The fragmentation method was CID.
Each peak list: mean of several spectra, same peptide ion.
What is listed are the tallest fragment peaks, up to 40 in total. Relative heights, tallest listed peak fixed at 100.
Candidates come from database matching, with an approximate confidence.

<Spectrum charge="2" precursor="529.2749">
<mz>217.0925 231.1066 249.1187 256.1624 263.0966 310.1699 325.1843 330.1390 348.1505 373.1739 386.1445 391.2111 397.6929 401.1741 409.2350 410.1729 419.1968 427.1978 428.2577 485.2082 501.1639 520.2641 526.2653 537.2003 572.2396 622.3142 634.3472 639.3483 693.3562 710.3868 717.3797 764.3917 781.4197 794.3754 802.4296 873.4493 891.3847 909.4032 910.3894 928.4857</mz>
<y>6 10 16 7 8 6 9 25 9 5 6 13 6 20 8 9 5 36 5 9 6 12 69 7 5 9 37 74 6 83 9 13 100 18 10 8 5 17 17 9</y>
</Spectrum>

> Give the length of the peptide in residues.
Number of residues: 9.

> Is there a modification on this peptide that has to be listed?
No.

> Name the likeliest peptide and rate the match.
EFAALVHDR (near certain)

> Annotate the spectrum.
427.1978 [y3], 526.2653 [y4], 639.3483 [y5], 710.3868 [y6], 781.4197 [y7], 391.2111 [y7^2], 928.4857 [y8], 348.1505 [b3], 410.1729 [y3-NH3], 693.3562 [y6-NH3], 764.3917 [y7-NH3], 330.1390 [b3-H2O], 401.1741 [b4-H2O], 249.1187 [a2], 520.2641 [precursor-H2O^2], 256.1624 [int(AAL)]

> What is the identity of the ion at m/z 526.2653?
The peak at m/z 526.2653 comes from y4, that is, the last 4 residues (VHDR), charge 1+.

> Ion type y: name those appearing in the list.
y3, y4, y5, y6, y7 and y8.